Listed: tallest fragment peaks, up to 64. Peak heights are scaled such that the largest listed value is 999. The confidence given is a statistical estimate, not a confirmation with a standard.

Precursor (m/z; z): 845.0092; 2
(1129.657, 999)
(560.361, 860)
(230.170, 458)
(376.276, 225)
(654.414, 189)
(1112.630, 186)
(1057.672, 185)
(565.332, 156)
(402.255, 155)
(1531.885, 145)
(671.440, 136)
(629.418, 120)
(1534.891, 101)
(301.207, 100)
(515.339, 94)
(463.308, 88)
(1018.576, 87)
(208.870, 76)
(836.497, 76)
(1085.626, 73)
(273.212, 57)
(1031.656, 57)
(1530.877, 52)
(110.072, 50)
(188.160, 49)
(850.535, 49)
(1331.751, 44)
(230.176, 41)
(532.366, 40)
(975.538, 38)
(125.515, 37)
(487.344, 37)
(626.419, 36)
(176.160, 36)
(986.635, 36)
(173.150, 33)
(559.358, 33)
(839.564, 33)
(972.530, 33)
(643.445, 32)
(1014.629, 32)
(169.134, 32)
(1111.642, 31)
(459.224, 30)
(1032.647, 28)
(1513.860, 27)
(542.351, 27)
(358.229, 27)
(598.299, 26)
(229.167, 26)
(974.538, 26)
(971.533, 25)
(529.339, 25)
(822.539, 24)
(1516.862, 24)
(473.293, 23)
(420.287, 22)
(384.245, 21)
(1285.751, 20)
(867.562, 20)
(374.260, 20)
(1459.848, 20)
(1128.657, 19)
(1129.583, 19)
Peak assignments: 230.17 is whole tag; 273.21 is a1; 301.21 is b1; 374.26 is a2; 376.28 is y1; 384.25 is b2-H2O; 402.26 is b2; 459.22 is int(PVFD); 463.31 is y2; 487.34 is a3; 515.34 is b3; 542.35 is y3-H2O; 560.36 is y3; 565.33 is b8++; 643.45 is a4; 654.41 is b4-NH3; 671.44 is b4; 836.50 is prec-NH3++; 839.56 is a6; 850.54 is b6-NH3; 867.56 is b6; 986.64 is a7; 1014.63 is b7; 1018.58 is y7; 1111.64 is b8-H2O; 1112.63 is b8-NH3; 1129.66 is b8
Top hit: [TMT6plex]-ATIRPVFDPSK[TMT6plex]
Estimated probability: 99%
Modifications: a TMT 6/10/11-plex tag on the N-terminus and a TMT 6/10/11-plex tag on K11
Chemical formula: C72[13C]8H131N17[15N]2O20
Matched intensity: 71%
Cleavages seen: 9 of 10
Protein: Filamin-C (FLNC, Q14315)
Order taken from the database: P5-V6

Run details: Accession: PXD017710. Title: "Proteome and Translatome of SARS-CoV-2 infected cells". The biological source of the sample is Homo sapiens. Sample conditions: run type: fraction series; material: cells; fraction: 7. Digested with trypsin. The measurements used Q Exactive HF as the mass spectrometer and HCD for fragmentation.